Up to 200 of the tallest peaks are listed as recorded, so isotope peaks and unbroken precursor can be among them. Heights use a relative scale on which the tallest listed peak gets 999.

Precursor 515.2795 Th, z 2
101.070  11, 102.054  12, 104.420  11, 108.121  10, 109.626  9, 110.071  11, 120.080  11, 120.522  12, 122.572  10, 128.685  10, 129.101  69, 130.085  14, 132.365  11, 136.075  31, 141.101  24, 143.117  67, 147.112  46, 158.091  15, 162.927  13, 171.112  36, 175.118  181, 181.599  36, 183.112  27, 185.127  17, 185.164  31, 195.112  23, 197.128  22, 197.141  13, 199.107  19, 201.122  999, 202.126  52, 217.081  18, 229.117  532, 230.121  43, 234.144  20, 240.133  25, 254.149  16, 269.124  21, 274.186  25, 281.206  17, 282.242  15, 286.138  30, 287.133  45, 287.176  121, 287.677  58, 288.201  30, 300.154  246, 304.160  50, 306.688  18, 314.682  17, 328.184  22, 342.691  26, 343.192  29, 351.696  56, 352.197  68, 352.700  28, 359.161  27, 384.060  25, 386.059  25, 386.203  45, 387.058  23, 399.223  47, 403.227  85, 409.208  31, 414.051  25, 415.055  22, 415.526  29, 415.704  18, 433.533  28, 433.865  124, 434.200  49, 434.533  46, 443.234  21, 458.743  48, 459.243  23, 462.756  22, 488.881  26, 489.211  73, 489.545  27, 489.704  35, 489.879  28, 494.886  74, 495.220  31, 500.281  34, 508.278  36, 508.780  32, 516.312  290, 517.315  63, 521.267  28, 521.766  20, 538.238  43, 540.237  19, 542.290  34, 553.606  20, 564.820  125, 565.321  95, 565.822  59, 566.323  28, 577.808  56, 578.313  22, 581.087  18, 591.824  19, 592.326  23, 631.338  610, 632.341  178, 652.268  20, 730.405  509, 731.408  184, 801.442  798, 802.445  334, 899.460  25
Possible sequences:
* DLAVDLVER, 99%
PTMs: none
Monoisotopic mass: 1028.5502 Da
Error: -5.6 ppm
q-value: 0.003
Termini: one end was not made by the enzyme
Order not shown by the fragments: D1-L2, D5-L6
Peak labels: 175.118 y1, 304.160 y2, 403.227 y3, 631.338 y5, 730.405 y6, 801.442 y7, 229.117 b2, 300.154 b3, 399.223 b4, 158.091 y1-NH3, 287.133 y2-NH3, 386.203 y3-NH3, 201.122 a2, 143.117 internal-AV-CO, 171.112 internal-AV, 185.127 internal-LA, 286.138 internal-AVD, 328.184 internal-VDL, 102.054 imm E, 202.126 a2 M+1, 230.121 b2 M+1, 632.341 y5 M+1, 731.408 y6 M+1, 802.445 y7 M+1

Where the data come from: Digestion: trypsin. Acquisition details: instrument Orbitrap Fusion Lumos, fragmentation HCD.